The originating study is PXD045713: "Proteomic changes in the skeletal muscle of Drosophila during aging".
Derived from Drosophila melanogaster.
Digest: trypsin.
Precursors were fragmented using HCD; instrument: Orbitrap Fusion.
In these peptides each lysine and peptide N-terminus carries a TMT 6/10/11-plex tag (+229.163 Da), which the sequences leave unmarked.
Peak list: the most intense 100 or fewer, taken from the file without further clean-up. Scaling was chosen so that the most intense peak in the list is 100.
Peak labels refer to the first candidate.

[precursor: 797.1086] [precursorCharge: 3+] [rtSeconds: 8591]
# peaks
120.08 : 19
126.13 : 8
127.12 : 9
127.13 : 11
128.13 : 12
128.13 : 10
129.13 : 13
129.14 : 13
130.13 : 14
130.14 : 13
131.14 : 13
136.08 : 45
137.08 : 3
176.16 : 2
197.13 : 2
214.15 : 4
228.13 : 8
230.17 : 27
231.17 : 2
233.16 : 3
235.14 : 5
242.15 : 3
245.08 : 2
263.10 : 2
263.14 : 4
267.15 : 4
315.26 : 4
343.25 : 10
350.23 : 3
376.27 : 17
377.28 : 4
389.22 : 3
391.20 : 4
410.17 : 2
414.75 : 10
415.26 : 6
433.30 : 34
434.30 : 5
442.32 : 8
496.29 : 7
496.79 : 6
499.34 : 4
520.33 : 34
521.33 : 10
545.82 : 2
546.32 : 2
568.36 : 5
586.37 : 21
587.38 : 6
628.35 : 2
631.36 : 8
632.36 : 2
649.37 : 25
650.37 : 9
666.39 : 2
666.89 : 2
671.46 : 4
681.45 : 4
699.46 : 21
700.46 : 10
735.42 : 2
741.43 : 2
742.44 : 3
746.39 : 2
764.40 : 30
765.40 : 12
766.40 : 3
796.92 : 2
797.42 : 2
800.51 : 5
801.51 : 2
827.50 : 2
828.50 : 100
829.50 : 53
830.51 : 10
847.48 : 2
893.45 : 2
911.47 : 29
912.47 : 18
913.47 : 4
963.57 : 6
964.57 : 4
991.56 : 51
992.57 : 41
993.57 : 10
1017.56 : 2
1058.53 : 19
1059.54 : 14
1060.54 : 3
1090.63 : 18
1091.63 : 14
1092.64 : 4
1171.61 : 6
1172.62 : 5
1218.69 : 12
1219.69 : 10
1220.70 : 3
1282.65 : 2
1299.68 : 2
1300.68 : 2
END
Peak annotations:
y1 376.27
y2 433.30
y3 520.33
y4 649.37
y5 764.40
y6 911.47
y7 1058.53
y8 1171.61
y9 1299.68
b1 343.25
b2 442.32
b3 499.34
b4 586.37
b5 699.46
b6 828.50
b7 991.56
b8 1090.63
b9 1218.69
y4-H2O 631.36
y5-H2O 746.39
y6-H2O 893.45
y9-NH3 1282.65
b4-H2O 568.36
b5-H2O 681.45
a1 315.26
a5 671.46
a6 800.51
a7 963.57
internal QL-CO 214.15
internal VQ 228.13
internal YV-CO 235.14
internal QL 242.15
internal DE 245.08
internal FD 263.10
internal YV 263.14
internal QLF 389.22
internal YVQ 391.20
internal FFD 410.17
immonium F 120.08
immonium Y 136.08
tag ion 230.17
reporter 126.13
reporter 127.12
reporter 127.13
reporter 128.13
reporter 128.13
reporter 129.13
reporter 129.14
reporter 130.13
reporter 130.14
reporter 131.14
immonium Y M+1 137.08
tag ion M+1 231.17
y1 M+1 377.28
y2 M+1 434.30
y3 M+1 521.33
b4 M+1 587.38
y4-H2O M+1 632.36
y4 M+1 650.37
b5 M+1 700.46
y5 M+1 765.40
y5 M+2 766.40
a6 M+1 801.51
b6 M+1 829.50
b6 M+2 830.51
y6 M+1 912.47
y6 M+2 913.47
a7 M+1 964.57
b7 M+1 992.57
b7 M+2 993.57
y7 M+1 1059.54
y7 M+2 1060.54
b8 M+1 1091.63
b8 M+2 1092.64
y8 M+1 1172.62
b9 M+1 1219.69
b9 M+2 1220.70
y9 M+1 1300.68
Candidate: IVGSIEYVQLFFDESGK - 0.99
Formula: C106[13C]8H175N21[15N]2O32; Cleavages seen: 16 of 16; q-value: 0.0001; Protein's organism: Drosophila melanogaster; Precursor neutral mass: 2388.304 Da; Order taken from the database: none